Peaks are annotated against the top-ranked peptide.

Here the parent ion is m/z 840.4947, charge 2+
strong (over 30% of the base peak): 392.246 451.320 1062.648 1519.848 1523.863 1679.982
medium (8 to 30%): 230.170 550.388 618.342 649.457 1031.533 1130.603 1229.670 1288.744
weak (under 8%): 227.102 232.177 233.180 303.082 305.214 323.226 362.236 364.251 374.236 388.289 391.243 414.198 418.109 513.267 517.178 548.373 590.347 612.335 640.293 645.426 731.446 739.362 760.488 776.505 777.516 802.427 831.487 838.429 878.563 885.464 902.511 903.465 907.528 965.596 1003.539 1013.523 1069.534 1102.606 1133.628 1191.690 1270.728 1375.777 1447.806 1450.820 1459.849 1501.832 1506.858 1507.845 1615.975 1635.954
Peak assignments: [(227.102, "int PE"), (305.214, "whole tag"), (364.251, "a1+"), (392.246, "b1+"), (414.198, "int PSTQ"), (451.320, "y1+"), (513.267, "int PSTQV"), (550.388, "y2+"), (590.347, "a3+"), (612.335, "int PSTQVV"), (618.342, "b3+"), (640.293, "int PEPSTQ"), (649.457, "y3+"), (760.488, "y4-NH3+"), (777.516, "y4+"), (802.427, "b5+"), (831.487, "precursor-H2O++"), (878.563, "y5+"), (885.464, "b6-H2O+"), (965.596, "y6+"), (1003.539, "a7+"), (1013.523, "b7-H2O+"), (1031.533, "b7+"), (1062.648, "y7+"), (1102.606, "a8+"), (1130.603, "b8+"), (1191.690, "y8+"), (1229.670, "b9+"), (1270.728, "y9-H2O+"), (1288.744, "y9+"), (1679.982, "precursor+")]
Likeliest peptide: (tmtpro)-SPEPSTQVVK(tmtpro) [confident, 99%]
Formula: C62[13C]14H128N14[15N]4O23
Calculated mass: 1678.9751 Da
Share of listed intensity explained: 71%
Cleavages seen: 9 of 9
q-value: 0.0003
Source protein: MTOR-associated protein MEAK7 (TLDC1, A0A9F3QSJ8)
Location: 85-94
Protein's organism: Python bivittatus
Precursor neutral mass: 1678.975 Da
Order taken from the database: none

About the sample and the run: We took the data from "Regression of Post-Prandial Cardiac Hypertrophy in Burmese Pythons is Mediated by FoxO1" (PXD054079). Sample: Python bivittatus. Conditions of this sample: material: heart ventricle tissue; mixed: pooled feeding timepoints (TMT multiplex). The protease here was trypsin. Mass spectrometer: Q Exactive HF-X. The peak lists were processed by MaxQuant, which moves fragments of known charge to their 1+ m/z.